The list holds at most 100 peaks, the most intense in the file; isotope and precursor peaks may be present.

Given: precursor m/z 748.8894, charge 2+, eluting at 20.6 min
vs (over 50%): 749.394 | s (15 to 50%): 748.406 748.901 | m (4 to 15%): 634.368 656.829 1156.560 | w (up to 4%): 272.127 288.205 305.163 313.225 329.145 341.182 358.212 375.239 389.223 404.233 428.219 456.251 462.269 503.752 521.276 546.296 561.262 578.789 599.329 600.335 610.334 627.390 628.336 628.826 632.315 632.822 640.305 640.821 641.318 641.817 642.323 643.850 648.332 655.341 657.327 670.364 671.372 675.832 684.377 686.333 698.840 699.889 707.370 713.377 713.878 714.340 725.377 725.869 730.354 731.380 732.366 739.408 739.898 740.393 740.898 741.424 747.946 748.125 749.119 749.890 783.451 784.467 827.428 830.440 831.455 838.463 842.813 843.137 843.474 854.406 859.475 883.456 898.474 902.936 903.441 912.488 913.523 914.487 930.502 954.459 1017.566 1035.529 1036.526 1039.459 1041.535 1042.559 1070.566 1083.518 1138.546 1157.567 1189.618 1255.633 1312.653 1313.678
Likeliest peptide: ALGVDEELAHSSIR [0.99]
PTMs: none
Monoisotopic mass: 1495.7631 Da
Matched intensity: 17%
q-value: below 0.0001
Taxon: Myxococcus xanthus
Observed mass: 1495.764 Da
Peak assignments:
m/z 288.205: y(2)
m/z 375.239: y(3)
m/z 462.269: y(4)
m/z 599.329: y(5)
m/z 670.364: y(6)
m/z 783.451: y(7)
m/z 912.488: y(8)
m/z 1041.535: y(9)
m/z 521.276: y(9)++
m/z 1156.560: y(10)
m/z 578.789: y(10)++
m/z 1255.633: y(11)
m/z 1312.653: y(12)
m/z 656.829: y(12)++
m/z 713.377: y(13)++
m/z 456.251: b(5)
m/z 714.340: b(7)
m/z 827.428: b(8)
m/z 898.474: b(9)
m/z 1035.529: b(10)
m/z 358.212: y(3)-NH3
m/z 1138.546: y(10)-H2O
m/z 739.898: precursor-H2O++
m/z 272.127: GVD internal
m/z 600.335: y(5) 13C
m/z 657.327: y(12)++ 13C
m/z 671.372: y(6) 13C
m/z 713.878: y(13)++ 13C
m/z 740.393: precursor-H2O++ 13C
m/z 740.898: precursor-H2O++ 13C2
m/z 1036.526: b(10) 13C
m/z 1157.567: y(10) 13C

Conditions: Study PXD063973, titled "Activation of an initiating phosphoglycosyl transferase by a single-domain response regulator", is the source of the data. The biological material was derived from Myxococcus xanthus DK 1622. Sample conditions: strain: DK1622 background; material: cells. Enzyme: trypsin. Instrument: Orbitrap Exploris 480; fragmentation: HCD.